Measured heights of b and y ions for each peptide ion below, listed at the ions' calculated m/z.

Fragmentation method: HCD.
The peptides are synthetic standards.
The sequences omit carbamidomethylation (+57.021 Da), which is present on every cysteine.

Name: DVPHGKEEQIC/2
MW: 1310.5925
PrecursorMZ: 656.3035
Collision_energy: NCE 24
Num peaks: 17
179.048 16 y1
215.103 3 b2
292.133 7 y2
449.214 3 b4
500.729 3 y8²⁺
506.236 1 b5
510.741 5 b9²⁺
549.256 100 y9²⁺
567.283 24 b10²⁺
598.790 6 y10²⁺
806.371 1 y6
863.393 5 y7
892.416 1 b8
1000.452 2 y8
1020.474 5 b9
1097.504 5 y9
1133.559 7 b10

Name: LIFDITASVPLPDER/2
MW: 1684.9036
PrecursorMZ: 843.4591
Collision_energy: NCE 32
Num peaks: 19
175.119 14 y1
227.175 26 b2
304.162 37 y2
374.244 3 b3
419.188 1 y3
489.271 26 b4
516.241 16 y4
602.355 4 b5
629.325 3 y5
703.403 2 b6
726.378 100 y6
730.375 2 y13²⁺
825.446 20 y7
912.479 41 y8
983.516 32 y9
1084.563 65 y10
1197.647 13 y11
1312.674 13 y12
1459.743 16 y13

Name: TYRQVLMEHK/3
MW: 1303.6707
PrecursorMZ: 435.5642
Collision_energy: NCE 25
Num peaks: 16
147.113 13 y1
272.631 3 y4²⁺
275.143 13 b4²⁺
284.172 25 y2
324.677 13 b5²⁺
329.173 12 y5²⁺
381.219 10 b6²⁺
413.214 13 y3
421.219 4 b3
520.787 28 y8²⁺
544.255 100 y4
549.278 30 b4
602.319 33 y9²⁺
648.346 59 b5
657.339 51 y5
761.430 16 b6

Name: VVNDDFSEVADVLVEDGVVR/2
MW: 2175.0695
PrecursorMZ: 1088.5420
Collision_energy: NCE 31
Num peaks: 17
175.119 31 y1
199.144 23 b2
313.187 12 b3
430.277 68 y4
545.304 19 y5
674.347 43 y6
773.415 32 y7
886.499 55 y8
906.384 10 b8
985.568 34 y9
1100.595 51 y10
1171.632 100 y11
1270.700 51 y12
1399.743 33 y13
1486.775 50 y14
1633.843 15 y15
1863.897 9 y17

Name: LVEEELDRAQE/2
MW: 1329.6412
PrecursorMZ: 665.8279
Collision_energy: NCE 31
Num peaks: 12
213.160 60 b2
342.202 15 b3
471.245 8 b4
503.257 44 y4
600.288 8 b5
618.284 59 y5
713.372 4 b6
731.368 46 y6
860.411 46 y7
989.453 55 y8
1118.496 100 y9
1217.564 11 y10

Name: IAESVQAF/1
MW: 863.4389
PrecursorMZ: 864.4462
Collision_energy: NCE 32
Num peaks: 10
166.086 78 y1
185.128 100 b2
237.123 6 y2
314.171 75 b3
365.182 54 y3
401.203 59 b4
464.250 16 y4
500.271 26 b5
628.330 21 b6
699.367 22 b7

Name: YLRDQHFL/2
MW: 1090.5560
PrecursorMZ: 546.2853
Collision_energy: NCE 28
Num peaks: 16
132.102 3 y1
277.155 2 b2
279.170 36 y2
407.204 100 b6²⁺
416.229 6 y3
433.256 3 b3
464.754 2 y7²⁺
480.738 71 b7²⁺
544.288 6 y4
548.283 33 b4
659.315 2 y5
676.341 24 b5
813.400 90 b6
815.416 6 y6
928.500 1 y7
960.469 2 b7

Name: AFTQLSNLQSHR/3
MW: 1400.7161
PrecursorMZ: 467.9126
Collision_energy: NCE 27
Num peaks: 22
175.119 10 y1
200.109 2 y3²⁺
219.113 30 b2
264.138 3 y4²⁺
312.178 9 y2
320.160 5 b3
320.680 6 y5²⁺
377.701 5 y6²⁺
399.210 48 y3
421.217 22 y7²⁺
477.759 44 y8²⁺
527.268 41 y4
541.789 21 y9²⁺
561.303 2 b5
592.313 100 y10²⁺
640.353 12 y5
648.335 2 b6
665.847 8 y11²⁺
754.395 14 y6
762.378 1 b7
841.427 41 y7
954.512 34 y8

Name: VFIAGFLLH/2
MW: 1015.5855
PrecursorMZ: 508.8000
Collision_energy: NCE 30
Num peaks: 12
156.077 38 y1
247.144 100 b2
269.161 28 y2
360.228 16 b3
382.245 9 y3
385.732 4 y7²⁺
431.265 7 b4
529.313 4 y4
586.335 41 y5
657.372 77 y6
770.456 75 y7
917.524 12 y8

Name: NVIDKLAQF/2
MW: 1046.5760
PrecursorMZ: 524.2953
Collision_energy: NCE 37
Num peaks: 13
166.086 46 y1
214.119 100 b2
294.145 17 y2
327.203 16 b3
365.182 7 y3
442.230 4 b4
478.266 5 y4
570.325 3 b5
606.361 19 y5
683.409 6 b6
721.388 34 y6
754.446 6 b7
834.472 40 y7

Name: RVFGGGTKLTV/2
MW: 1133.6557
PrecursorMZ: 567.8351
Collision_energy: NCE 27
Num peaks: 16
118.086 1 y1
219.134 27 y2
256.177 3 b2
332.218 6 y3
338.182 1 b7²⁺
402.230 9 b8²⁺
403.245 5 b3
458.772 100 b9²⁺
460.313 4 y4
509.296 72 b10²⁺
517.288 3 b5
574.310 8 b6
675.357 47 b7
732.425 1 y8
803.452 54 b8
916.536 24 b9

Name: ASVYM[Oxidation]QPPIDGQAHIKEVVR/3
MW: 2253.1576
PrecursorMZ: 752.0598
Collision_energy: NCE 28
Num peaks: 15
159.076 1 b2
175.119 2 y1
258.145 2 b3
421.208 2 b4
568.244 3 b5
568.830 5 y10²⁺
626.344 2 y11²⁺
630.393 1 y5
696.302 4 b6
731.412 14 y13²⁺
779.939 100 y14²⁺
843.968 6 y15²⁺
917.486 10 y16²⁺
999.017 6 y17²⁺
1136.653 3 y10

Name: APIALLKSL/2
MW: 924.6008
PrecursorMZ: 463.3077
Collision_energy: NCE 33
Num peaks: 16
132.102 12 y1
169.097 100 b2
219.134 33 y2
282.181 55 b3
347.229 77 y3
353.218 28 b4
379.263 1 y7²⁺
427.789 68 y8²⁺
460.313 35 y4
466.302 13 b5
573.397 22 y5
579.386 4 b6
644.434 76 y6
757.518 26 y7
794.513 1 b8
854.571 3 y8

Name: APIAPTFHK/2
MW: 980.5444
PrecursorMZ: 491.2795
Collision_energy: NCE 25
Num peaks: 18
147.113 5 y1
169.097 35 b2
282.181 33 b3
284.172 6 y2
315.174 5 y5²⁺
350.692 2 y6²⁺
353.218 33 b4
407.235 6 y7²⁺
418.227 2 b8²⁺
431.240 2 y3
455.761 100 y8²⁺
532.288 2 y4
629.341 79 y5
698.387 1 b7
700.378 71 y6
813.462 52 y7
835.446 5 b8
910.515 5 y8